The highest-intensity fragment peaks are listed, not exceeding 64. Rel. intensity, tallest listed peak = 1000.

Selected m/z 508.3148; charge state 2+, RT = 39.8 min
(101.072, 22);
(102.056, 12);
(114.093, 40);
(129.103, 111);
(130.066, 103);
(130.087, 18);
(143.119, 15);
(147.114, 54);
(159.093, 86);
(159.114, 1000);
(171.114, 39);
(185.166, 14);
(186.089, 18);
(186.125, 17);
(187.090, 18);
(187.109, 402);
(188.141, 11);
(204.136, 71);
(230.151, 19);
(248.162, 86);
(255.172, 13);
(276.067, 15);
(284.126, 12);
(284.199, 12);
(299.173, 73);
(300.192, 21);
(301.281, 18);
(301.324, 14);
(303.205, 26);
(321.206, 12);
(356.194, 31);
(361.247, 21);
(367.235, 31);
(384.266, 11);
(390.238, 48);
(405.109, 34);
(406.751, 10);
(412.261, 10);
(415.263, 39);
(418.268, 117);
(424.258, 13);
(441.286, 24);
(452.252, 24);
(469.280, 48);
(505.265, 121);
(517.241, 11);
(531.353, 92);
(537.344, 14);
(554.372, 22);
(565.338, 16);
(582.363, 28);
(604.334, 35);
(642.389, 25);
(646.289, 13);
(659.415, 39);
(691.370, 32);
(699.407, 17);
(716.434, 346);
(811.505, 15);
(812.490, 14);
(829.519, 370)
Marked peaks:
  147.114 y1 +K
  248.162 y2 +T
  361.247 y3 +I
  418.268 y4 +G
  531.353 y5 +L
  659.415 y6 +Q
  716.434 y7 +G
  829.519 y8 +L
  415.263 y8 2+
  187.109 b2 +SV
  300.192 b3 +L
  129.103 y1-H2O
  130.087 y1-NH3
  230.151 y2-H2O
  642.389 y6-NH3
  321.206 y6-H2O 2+
  699.407 y7-NH3
  811.505 y8-H2O
  812.490 y8-NH3
  406.751 y8-NH3 2+
  159.114 a2
  143.119 LG-CO internal
  171.114 LG internal
  186.089 GQ internal
  284.199 LGI internal
  299.173 LGQ internal
  356.194 GQLG internal
  412.261 LGQL internal
  101.072 immonium Q
Putative IDs:
1. SVLGQLGITK | high, 99%
Formula: C45H82N12O14
Monoisotopic mass: 1014.6073 Da
Bond coverage: 8 of 9
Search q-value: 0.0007
Protein: Alpha-1-antitrypsin (SERPINA1, P01009)
Residues: 325-334
Species: Homo sapiens
Order taken from the database: S1-V2

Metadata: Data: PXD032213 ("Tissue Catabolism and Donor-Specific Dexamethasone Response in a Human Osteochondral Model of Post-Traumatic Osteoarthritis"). Species sampled: Homo sapiens. Sample conditions: material: explant culture medium; clinical group: normal (Collins grade 0-1); treatment: no treatment; time: pooled medium days 3-21; medium: low-glucose phenol red-free DMEM. Enzymatic digestion was performed using trypsin. MS/MS on Q Exactive HF-X, fragmentation by HCD.